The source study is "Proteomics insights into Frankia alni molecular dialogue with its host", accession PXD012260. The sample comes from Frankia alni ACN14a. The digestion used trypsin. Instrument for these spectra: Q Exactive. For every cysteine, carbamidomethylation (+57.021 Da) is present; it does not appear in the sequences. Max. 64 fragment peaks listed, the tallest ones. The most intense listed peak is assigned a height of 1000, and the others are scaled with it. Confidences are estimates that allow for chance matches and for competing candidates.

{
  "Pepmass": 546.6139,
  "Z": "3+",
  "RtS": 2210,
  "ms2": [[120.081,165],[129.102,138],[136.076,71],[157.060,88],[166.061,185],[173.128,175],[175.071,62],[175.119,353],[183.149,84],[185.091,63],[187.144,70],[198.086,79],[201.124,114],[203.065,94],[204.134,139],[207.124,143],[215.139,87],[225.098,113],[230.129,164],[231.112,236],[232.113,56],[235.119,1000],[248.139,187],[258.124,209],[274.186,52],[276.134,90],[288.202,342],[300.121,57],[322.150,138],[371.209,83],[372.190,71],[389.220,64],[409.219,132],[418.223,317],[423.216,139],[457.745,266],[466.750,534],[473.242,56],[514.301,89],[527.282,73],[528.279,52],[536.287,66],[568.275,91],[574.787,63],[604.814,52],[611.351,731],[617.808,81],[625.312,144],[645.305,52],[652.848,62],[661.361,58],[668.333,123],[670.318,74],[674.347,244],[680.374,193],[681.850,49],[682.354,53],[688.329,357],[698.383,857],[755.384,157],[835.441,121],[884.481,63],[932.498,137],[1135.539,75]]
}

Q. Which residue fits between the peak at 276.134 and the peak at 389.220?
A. The two peaks differ by 113.086; this matches leucine or isoleucine (L/I), residue mass 113.084.

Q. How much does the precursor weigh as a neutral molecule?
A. 1636.820 Da, from (m/z − 1.00728) × 3.

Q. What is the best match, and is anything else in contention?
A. QFLTTDPHSPPELR
Reliability: high, 99%

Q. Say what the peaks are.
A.
* 120.081 = imm. F
* 175.119 = y1
* 185.091 = int SP
* 187.144 = int LT-CO
* 207.124 = int PH-CO
* 215.139 = int LT
* 225.098 = int HS
* 235.119 = int PH
* 248.139 = a2
* 258.124 = b2-H2O
* 276.134 = b2
* 288.202 = y2
* 322.150 = int PHS
* 371.209 = b3-H2O
* 372.190 = b3-NH3
* 389.220 = b3
* 409.219 = y7-H2O 2+
* 418.223 = y7 2+
* 457.745 = y8-H2O 2+
* 466.750 = y8 2+
* 473.242 = b4-NH3
* 514.301 = y4
* 574.787 = y10 2+
* 611.351 = y5
* 625.312 = y11 2+
* 680.374 = y6-H2O
* 681.850 = y12 2+
* 682.354 = y12 2+ isotope
* 688.329 = b6-H2O
* 698.383 = y6
* 755.384 = y13 2+
* 835.441 = y7
* 932.498 = y8

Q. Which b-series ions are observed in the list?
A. b2 and b3.

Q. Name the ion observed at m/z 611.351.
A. Identity of m/z 611.351: y5 - the last 5 residues (PPELR), charge 1+.

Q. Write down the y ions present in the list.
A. y1, y2, y4, y5, y6, y7, y8, y10, y11, y12 and y13.